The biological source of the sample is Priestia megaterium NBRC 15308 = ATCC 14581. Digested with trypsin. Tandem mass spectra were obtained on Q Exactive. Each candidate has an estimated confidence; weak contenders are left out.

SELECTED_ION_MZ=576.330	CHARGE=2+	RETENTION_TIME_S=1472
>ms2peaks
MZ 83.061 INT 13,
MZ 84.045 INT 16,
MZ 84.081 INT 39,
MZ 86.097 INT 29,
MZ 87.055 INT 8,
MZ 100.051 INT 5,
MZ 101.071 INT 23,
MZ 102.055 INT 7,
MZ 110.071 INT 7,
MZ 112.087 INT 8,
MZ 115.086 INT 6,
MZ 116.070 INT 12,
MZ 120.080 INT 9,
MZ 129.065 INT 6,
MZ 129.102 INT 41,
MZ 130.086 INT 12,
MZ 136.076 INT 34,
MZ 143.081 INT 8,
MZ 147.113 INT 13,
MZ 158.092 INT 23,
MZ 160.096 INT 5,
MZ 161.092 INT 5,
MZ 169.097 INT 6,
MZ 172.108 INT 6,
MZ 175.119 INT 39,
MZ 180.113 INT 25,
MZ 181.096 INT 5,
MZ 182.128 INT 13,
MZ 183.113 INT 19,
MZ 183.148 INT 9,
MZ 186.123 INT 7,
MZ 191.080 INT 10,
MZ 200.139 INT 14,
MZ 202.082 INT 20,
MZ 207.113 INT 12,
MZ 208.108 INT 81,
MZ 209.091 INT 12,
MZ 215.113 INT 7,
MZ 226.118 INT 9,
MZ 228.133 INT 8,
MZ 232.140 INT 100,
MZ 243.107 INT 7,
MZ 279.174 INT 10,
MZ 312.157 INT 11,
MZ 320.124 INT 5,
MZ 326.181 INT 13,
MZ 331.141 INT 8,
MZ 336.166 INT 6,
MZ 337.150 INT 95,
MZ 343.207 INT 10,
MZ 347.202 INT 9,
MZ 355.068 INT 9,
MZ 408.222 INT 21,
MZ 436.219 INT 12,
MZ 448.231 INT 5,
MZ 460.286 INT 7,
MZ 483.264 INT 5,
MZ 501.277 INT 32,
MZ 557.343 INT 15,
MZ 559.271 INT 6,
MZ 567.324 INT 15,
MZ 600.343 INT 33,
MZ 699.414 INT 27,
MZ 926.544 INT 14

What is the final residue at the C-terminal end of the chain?
R (arginine).

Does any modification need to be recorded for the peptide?
None to report.

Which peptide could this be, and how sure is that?
QPQVVVGTPAR
Assignment confidence: 99%

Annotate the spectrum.
337.150 b3-NH3
208.108 b2-H2O
175.119 y1
600.343 y6
501.277 y5
699.414 y7
101.071 a1
158.092 y1-NH3
84.045 immonium Q-NH3
567.324 parent-H2O^2
926.544 y9
200.139 int(QV-CO)
326.181 a3
436.219 b4-NH3
209.091 b2-NH3
343.207 y3
226.118 b2
228.133 int(QV)
112.087 immonium R-NH3
336.166 b3-H2O
169.097 int(PA)
483.264 y5-H2O

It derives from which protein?
DEAD-box ATP-dependent RNA helicase CshB (cshB, A0A0B6AA89), residues 126 to 136.

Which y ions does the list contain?
y1, y3, y5, y6, y7 and y9.